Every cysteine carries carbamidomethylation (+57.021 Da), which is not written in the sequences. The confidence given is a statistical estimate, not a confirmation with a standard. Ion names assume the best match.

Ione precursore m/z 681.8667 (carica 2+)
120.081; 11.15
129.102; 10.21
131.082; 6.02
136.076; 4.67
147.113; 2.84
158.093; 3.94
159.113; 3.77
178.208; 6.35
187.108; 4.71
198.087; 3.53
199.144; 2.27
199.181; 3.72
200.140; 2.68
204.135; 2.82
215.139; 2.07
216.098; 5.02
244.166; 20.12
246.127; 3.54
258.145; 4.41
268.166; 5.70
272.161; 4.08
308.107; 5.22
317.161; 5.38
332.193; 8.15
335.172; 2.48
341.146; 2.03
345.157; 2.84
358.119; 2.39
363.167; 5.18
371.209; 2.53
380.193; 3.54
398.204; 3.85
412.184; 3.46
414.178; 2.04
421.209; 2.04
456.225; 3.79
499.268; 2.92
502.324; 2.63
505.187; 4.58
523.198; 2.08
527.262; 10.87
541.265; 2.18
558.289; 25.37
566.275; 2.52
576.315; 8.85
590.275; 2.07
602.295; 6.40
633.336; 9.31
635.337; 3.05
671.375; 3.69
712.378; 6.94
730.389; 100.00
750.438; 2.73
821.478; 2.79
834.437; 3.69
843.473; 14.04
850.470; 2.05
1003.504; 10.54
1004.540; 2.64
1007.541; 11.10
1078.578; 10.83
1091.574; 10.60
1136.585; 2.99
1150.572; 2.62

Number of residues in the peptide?
Length: 12 residues.

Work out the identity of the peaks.
730.389 (b6); 843.473 (b7); 1091.574 (y10); 1003.504 (b8); 129.102 (y1-18); 633.336 (y6); 712.378 (b6-18); 187.108 (y2-17); 147.113 (y1); 204.135 (y2); 371.209 (b3)

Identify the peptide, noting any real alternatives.
RN(deam)VM(ox)VIICGVGK, very strong, 99%

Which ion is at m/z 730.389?
That peak, m/z 730.389, is b6: the first 6 residues (RNVMVI), charge 1+.

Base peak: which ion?
Peak m/z 730.389 -> b6: the first 6 residues (RNVMVI), charge 1+.